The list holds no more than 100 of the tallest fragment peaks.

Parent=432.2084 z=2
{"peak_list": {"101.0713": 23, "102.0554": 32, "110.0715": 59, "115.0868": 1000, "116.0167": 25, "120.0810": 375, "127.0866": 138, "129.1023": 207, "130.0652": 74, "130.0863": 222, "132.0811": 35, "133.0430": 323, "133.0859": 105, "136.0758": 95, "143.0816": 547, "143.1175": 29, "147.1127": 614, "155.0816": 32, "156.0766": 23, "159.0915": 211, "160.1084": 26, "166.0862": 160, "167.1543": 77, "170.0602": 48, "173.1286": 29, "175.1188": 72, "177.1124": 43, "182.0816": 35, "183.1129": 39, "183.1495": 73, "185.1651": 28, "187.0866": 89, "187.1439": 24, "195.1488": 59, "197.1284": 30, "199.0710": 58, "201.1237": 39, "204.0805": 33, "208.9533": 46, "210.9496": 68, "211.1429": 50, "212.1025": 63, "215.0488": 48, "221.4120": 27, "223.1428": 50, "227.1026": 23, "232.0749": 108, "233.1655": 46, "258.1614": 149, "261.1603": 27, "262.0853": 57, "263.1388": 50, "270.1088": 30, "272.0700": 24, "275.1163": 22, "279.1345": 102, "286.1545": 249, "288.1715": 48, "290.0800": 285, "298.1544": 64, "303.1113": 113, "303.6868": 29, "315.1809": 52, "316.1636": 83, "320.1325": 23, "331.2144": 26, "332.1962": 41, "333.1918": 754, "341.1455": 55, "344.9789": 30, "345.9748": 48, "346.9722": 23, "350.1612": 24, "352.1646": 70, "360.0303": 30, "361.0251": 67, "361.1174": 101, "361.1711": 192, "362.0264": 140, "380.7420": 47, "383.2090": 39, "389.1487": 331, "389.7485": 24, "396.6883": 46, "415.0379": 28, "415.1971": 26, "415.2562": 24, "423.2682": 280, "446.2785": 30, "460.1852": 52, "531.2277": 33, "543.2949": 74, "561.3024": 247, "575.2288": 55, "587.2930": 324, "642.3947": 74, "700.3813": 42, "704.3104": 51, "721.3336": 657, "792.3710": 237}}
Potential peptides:
* AAC(+57.02)EVWK (95%)
Formula: C38H58N10O11S
Theoretical neutral mass: 862.4007 Da
Precursor error: +1.8 ppm
Matched intensity: 64%
Bond coverage: 5 of 6
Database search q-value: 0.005
Species: Arabidopsis thaliana
Matched peaks:
102.06  imm. E
115.09  a2
129.10  y1-H2O
130.09  y1-NH3
133.04  imm. C(cam)
143.08  b2
147.11  y1
159.09  imm. W
204.08  internal AC(+57.02)-CO
232.07  internal AC(+57.02)
258.16  internal VW-CO
262.09  internal C(+57.02)E-CO
272.07  internal C(+57.02)E-H2O
275.12  a3
286.15  internal VW
290.08  internal C(+57.02)E
303.11  b3
315.18  y2-H2O
316.16  y2-NH3
333.19  y2
352.16  y5-H2O++
361.12  internal AC(+57.02)E
361.17  y5++
389.15  internal C(+57.02)EV
396.69  y6++
415.20  internal EVW
460.19  internal AC(+57.02)EV
531.23  b5
543.29  y4-H2O
561.30  y4
575.23  internal C(+57.02)EVW
704.31  y5-NH3
721.33  y5
792.37  y6

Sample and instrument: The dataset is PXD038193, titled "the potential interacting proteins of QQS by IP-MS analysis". Organism of origin: Arabidopsis thaliana. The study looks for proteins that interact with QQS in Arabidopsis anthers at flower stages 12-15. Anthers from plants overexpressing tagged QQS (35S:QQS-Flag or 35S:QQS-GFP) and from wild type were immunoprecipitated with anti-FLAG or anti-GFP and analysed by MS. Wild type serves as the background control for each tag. The digestion used trypsin. MS instrument: LTQ | fragmentation: HCD.